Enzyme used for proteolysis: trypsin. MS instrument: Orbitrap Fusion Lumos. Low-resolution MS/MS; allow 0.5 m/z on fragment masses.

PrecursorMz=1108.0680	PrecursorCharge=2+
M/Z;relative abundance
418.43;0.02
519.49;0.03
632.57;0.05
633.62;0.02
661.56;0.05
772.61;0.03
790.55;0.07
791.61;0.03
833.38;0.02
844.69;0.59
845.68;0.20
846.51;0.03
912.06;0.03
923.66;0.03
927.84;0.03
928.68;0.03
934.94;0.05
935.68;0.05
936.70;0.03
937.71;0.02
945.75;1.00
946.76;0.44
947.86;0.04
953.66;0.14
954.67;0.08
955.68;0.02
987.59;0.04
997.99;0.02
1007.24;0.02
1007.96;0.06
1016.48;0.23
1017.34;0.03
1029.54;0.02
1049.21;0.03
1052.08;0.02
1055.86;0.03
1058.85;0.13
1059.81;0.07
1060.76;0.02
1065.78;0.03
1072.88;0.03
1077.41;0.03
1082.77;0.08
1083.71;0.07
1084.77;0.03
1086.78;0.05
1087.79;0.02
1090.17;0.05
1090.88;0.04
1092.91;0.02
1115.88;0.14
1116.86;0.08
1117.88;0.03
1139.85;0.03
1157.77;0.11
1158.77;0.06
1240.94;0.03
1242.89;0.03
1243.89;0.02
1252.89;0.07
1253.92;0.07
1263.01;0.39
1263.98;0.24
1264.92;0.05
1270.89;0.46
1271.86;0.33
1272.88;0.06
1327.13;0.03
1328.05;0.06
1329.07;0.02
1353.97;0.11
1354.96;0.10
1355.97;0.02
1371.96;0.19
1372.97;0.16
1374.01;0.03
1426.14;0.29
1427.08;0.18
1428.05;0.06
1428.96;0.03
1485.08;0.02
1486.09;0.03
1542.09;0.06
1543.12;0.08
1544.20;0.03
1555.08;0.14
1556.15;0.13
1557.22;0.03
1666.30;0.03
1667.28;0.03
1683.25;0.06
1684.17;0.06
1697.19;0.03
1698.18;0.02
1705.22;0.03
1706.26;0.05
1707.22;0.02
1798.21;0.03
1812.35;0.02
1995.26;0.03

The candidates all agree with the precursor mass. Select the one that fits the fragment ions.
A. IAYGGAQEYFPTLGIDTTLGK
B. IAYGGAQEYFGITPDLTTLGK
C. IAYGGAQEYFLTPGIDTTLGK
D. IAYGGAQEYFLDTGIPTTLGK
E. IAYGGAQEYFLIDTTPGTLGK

It is B, IAYGGAQEYFGITPDLTTLGK. b and y ions with a match: 14 for A, 21 for B, 14 for C, 15 for D and 14 for E.

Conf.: very strong
Peak assignments: 418.43 = y4+; 519.49 = y5+; 632.57 = y6+; 844.69 = y8+; 945.75 = y9+; 1058.85 = y10+; 1115.88 = y11+; 1263.01 = y12+; 1426.14 = y13+; 1555.08 = y14+; 1016.48 = y19++; 661.56 = b7+; 790.55 = b8+; 953.66 = b9+; 1157.77 = b11+; 1270.89 = b12+; 1371.96 = b13+; 1697.19 = b16+; 1798.21 = b17+; 772.61 = b8-H2O+; 935.68 = b9-H2O+; 1082.77 = b10-H2O+; 1252.89 = b12-H2O+; 1353.97 = b13-H2O+; 1995.26 = b19-NH3+; 791.61 = b8+ M+1; 845.68 = y8+ M+1; 946.76 = y9+ M+1; 954.67 = b9+ M+1; 1059.81 = y10+ M+1; 1116.86 = y11+ M+1; 1158.77 = b11+ M+1; 1263.98 = y12+ M+1; 1271.86 = b12+ M+1; 1354.96 = b13-H2O+ M+1; 1372.97 = b13+ M+1; 1427.08 = y13+ M+1; 1556.15 = y14+ M+1; 1698.18 = b16+ M+1